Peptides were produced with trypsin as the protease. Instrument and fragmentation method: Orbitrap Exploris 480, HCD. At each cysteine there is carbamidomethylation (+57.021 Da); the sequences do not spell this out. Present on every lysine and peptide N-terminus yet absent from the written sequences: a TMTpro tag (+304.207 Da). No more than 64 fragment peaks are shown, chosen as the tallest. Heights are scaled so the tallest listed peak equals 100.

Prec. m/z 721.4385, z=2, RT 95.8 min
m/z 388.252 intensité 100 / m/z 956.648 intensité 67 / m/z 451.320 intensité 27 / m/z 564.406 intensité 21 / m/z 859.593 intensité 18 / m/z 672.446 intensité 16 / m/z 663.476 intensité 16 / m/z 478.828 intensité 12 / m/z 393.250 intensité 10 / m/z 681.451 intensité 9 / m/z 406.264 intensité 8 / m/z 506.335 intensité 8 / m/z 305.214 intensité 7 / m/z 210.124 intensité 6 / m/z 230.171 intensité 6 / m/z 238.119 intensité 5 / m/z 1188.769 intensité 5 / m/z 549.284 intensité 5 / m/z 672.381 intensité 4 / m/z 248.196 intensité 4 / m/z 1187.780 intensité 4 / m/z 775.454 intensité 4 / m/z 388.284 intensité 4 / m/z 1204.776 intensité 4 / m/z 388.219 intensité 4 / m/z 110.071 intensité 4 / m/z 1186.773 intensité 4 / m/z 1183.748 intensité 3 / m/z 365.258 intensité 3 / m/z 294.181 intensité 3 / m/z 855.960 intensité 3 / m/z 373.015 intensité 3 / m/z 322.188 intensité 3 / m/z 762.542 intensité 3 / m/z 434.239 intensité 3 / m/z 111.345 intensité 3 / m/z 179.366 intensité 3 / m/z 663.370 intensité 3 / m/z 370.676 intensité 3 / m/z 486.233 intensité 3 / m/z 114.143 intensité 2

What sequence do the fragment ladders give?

For the precursor at m/z 721.4385 in charge state 2+, the neutral mass is 1440.862 Da.

y series, C-terminal residue first, counted from water plus a proton (19.018):
y1 451.320: +432.302 = K(+304.21)
y2 564.406: +113.086 = L/I
y3 663.476: +99.070 = V
y4 762.542: +99.066 = V
y5 859.593: +97.051 = P
y6 956.648: +97.055 = P
From: last y ion; to: whole peptide (MH+); difference: 485.22 = T(+79.97) with the terminal +304.21

The match is T[Phospho]PPVVIK (calculated mass 1440.860 Da). Note that the steps do not separate L from I.

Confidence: 99%
Fragment ions:
- 451.32: y1+
- 564.41: y2+
- 663.48: y3+
- 762.54: y4+
- 859.59: y5+
- 956.65: y6+
- 478.83: y6++
- 486.23: b1+
- 672.45: parent-H3PO4++
- 294.18: int(PPV)
- 393.25: int(PPVV)
- 506.34: int(PPVVI)
- 305.21: cleaved tag